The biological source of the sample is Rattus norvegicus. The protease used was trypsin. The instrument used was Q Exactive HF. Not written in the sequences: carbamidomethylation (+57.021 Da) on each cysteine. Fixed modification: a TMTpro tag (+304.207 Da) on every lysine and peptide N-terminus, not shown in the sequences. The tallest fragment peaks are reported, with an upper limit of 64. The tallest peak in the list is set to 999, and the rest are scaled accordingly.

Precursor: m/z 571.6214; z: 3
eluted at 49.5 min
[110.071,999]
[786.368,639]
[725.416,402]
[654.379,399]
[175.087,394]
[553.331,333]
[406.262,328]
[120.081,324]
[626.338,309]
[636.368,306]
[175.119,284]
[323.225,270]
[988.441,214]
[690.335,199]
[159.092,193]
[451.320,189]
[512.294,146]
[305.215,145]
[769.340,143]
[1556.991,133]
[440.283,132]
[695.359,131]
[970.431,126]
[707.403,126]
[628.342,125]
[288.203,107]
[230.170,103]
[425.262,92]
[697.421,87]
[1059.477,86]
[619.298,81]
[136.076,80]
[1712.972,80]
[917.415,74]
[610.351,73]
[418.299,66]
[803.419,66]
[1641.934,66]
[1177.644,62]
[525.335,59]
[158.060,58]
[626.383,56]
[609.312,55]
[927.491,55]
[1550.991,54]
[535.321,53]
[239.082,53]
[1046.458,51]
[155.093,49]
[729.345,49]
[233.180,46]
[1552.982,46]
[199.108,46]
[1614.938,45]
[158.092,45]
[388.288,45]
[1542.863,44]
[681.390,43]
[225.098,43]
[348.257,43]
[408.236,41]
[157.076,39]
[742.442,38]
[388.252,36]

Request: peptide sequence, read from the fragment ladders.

Since the precursor at m/z 571.6214 has charge 3+, its neutral mass is 1711.842 Da.

y series, C-terminal end first, starting from the mass of water plus a proton (19.018):
y1 175.119: +156.101 = R
y2 288.203: +113.084 = L/I
y3 425.262: +137.059 = H
y4 512.294: +87.032 = S
y5 626.338: +114.044 = N
y6 786.368: +160.030 = C(+57.02)
y ion 988.441: +202.073 = a gap (could be A + M, or D + S, in either order)
y ion 1059.477: +71.036 = A
Intact peptide (MH+) less the final y ion: 653.37 = a gap that this step does not resolve

b ladder, read from the N-terminal end, beginning with a proton (1.007):
b1 406.262: +405.255 = T with the terminal +304.21
b2 553.331: +147.069 = F
b3 654.379: +101.048 = T
b4 725.416: +71.037 = A
b ion 927.491: +202.075 = a gap (could be A + M, or D + S, in either order)

So far the sequence reads TFTA{202.075}CNSHLR, with masses in place of the unread parts. Mass does not tell L from I, so L stands for either.

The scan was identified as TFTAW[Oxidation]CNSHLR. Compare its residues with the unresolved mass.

W[Oxidation] accounts for the 202.075 gap (calc. 202.074).
Total: 1711.843 Da calculated, 1711.842 Da from the precursor.

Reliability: 90%
Peak assignments: [(110.07, "Imm-H"), (786.37, "y6"), (725.42, "b4"), (654.38, "b3"), (553.33, "b2"), (406.26, "b1"), (120.08, "Imm-F"), (626.34, "y5"), (636.37, "b3-H2O"), (175.12, "y1"), (988.44, "y7"), (159.09, "Imm-W"), (512.29, "y4"), (305.22, "whole tag"), (769.34, "y6-NH3"), (970.43, "y7-H2O"), (707.40, "b4-H2O"), (288.20, "y2"), (425.26, "y3"), (697.42, "a4"), (1059.48, "y8"), (525.34, "a2"), (626.38, "a3"), (609.31, "y5-NH3"), (927.49, "b5"), (535.32, "b2-H2O"), (158.09, "y1-NH3"), (225.10, "internal SH"), (408.24, "y3-NH3")]